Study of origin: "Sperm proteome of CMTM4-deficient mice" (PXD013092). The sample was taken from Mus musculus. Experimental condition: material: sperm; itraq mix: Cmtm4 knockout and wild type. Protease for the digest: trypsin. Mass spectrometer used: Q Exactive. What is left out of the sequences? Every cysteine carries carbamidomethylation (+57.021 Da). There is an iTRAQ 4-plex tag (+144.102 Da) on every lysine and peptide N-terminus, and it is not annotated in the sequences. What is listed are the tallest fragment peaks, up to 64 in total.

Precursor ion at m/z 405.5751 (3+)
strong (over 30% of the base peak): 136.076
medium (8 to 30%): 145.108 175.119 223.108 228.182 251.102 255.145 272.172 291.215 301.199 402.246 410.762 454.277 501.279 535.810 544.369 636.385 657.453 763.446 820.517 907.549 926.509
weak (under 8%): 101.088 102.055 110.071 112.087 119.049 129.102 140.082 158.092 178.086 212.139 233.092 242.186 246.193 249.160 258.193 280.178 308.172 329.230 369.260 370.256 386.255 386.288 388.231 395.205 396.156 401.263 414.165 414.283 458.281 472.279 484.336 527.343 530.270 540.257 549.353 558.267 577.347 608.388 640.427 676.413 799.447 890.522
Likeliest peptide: YSYLKPR [confident, 99%]
Mods: only the fixed ones | Error: -2.3 ppm | Share of listed intensity explained: 68% | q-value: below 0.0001
Matched peaks: immonium R-NH3 at 112.087; immonium Y at 136.076; intact tag at 145.108; y1-NH3 at 158.092; y1 at 175.119; int SY-CO at 223.108; int SY-H2O at 233.092; int SY at 251.102; y2-NH3 at 255.145; y2 at 272.172; a1 at 280.178; b1 at 308.172; y4^2 at 329.230; int KP at 370.256; int LK at 386.288; b2 at 395.205; y5-NH3^2 at 402.246; y5^2 at 410.762; y6^2 at 454.277; b5^2 at 472.279; y3-NH3 at 527.343; a3 at 530.270; b3-H2O at 540.257; y3 at 544.369; int YLK at 549.353; b3 at 558.267; int SYLK at 636.385; y4-NH3 at 640.427; y4 at 657.453; y5 at 820.517; y6-NH3 at 890.522; y6 at 907.549